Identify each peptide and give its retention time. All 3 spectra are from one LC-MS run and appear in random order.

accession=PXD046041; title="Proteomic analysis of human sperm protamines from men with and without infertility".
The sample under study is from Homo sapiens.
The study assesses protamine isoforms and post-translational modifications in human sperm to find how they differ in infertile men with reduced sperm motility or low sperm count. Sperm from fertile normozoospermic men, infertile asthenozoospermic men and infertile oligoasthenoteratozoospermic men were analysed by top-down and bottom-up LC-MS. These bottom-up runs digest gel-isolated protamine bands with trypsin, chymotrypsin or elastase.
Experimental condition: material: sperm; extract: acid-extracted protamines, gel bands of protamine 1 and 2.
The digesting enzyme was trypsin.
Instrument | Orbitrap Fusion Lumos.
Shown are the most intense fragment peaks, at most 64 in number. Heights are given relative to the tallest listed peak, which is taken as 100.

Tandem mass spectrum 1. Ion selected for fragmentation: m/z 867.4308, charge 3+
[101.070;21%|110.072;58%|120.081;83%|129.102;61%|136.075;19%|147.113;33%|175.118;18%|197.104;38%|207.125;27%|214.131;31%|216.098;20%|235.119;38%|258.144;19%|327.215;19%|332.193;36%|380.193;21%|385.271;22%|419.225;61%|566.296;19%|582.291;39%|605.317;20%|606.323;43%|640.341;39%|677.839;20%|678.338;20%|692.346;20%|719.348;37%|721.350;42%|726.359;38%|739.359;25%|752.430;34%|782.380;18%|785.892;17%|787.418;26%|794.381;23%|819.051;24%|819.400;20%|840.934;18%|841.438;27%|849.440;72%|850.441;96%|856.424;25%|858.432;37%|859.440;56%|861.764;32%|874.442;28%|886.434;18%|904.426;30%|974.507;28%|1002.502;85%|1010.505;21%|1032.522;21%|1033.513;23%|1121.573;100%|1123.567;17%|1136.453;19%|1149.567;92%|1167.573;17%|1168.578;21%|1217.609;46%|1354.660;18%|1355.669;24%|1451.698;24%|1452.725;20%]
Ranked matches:
* GRLPSEFSQFPHGQKGQHYSGQK (confidence 0.99)
Annotated peaks: 101.07 imm(Q), 110.07 imm(H), 120.08 imm(F), 129.10 y1-H2O, 136.08 imm(Y), 147.11 y1, 197.10 b2-NH3, 207.13 int PH-CO, 214.13 b2, 216.10 int SQ, 235.12 int PH, 258.14 y2-NH3, 327.22 b3, 332.19 y3, 419.23 y4, 582.29 y5, 605.32 int PHGQKG, 640.34 b6, 677.84 y12²⁺, 678.34 y12²⁺ M+1, 692.35 b12²⁺, 719.35 y6, 726.36 y13²⁺, 787.42 b7, 856.42 b8-H2O, 861.76 precursor-NH3³⁺, 874.44 b8, 904.43 y8, 974.51 a9, 1002.50 b9, 1032.52 y9, 1121.57 a10, 1149.57 b10, 1217.61 y11, 1354.66 y12, 1355.67 y12 M+1, 1451.70 y13
Eluted at 15.3 min

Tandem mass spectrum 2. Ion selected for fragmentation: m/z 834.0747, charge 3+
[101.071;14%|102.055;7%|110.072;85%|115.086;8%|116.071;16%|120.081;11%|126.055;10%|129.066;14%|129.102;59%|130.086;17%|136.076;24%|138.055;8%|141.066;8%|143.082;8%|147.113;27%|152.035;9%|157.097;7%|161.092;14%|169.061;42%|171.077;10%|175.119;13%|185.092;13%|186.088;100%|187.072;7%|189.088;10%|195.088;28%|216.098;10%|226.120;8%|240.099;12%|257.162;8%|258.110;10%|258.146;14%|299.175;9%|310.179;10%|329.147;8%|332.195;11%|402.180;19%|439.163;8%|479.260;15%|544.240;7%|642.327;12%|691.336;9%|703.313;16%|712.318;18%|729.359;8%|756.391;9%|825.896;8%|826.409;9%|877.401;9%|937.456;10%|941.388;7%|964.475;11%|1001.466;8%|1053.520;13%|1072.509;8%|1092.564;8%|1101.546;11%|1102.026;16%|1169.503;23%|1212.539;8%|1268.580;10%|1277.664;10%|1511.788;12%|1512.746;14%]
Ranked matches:
* GQLPSGSSQFPHGQKGQHYFGQK (confidence 0.99)
Annotated peaks: 101.07 imm(Q), 110.07 imm(H), 120.08 imm(F), 129.10 y1-H2O, 130.09 y1-NH3, 136.08 imm(Y), 147.11 y1, 157.10 int PS-CO, 169.06 b2-NH3, 185.09 int PS, 186.09 b2, 195.09 int HG, 216.10 int SQ, 257.16 y2-H2O, 258.15 y2-NH3, 299.18 b3, 329.15 int PSGS, 332.20 y3, 479.26 y4, 544.24 int PSGSSQ, 642.33 y5, 756.39 y13²⁺, 937.46 y16²⁺, 964.48 y8, 1092.56 y9, 1101.55 y20²⁺, 1277.66 y11, 1511.79 y13
Eluted at 15.2 min

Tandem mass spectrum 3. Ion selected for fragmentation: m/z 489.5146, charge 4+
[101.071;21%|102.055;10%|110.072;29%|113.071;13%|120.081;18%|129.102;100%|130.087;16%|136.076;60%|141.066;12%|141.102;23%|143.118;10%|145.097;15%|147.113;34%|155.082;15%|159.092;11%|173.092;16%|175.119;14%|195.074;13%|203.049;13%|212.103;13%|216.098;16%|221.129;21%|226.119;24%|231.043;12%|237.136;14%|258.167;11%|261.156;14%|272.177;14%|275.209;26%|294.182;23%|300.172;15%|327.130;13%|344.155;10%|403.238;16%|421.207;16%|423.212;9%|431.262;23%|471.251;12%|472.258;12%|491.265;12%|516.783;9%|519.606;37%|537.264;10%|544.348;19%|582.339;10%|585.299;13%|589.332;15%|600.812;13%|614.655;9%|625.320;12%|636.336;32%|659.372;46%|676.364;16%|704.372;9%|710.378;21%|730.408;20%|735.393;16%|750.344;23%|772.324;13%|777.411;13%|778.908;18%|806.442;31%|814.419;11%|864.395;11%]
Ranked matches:
* LWVHGLSKEQTSVSGAQK (confidence 0.99)
Annotated peaks: 101.07 imm(Q), 102.06 imm(E), 110.07 imm(H), 129.10 y1-H2O, 130.09 y1-NH3, 147.11 y1, 159.09 imm(W), 216.10 int SGA, 272.18 a2, 300.17 b2, 344.16 int SGAQ, 423.21 int WVH, 472.26 y5-H2O, 516.78 b9-H2O²⁺, 519.61 y15³⁺, 589.33 y6, 614.66 y17³⁺, 625.32 y12²⁺, 676.36 y7, 710.38 y14²⁺, 777.41 y8, 778.91 y15²⁺
Eluted at 16.0 min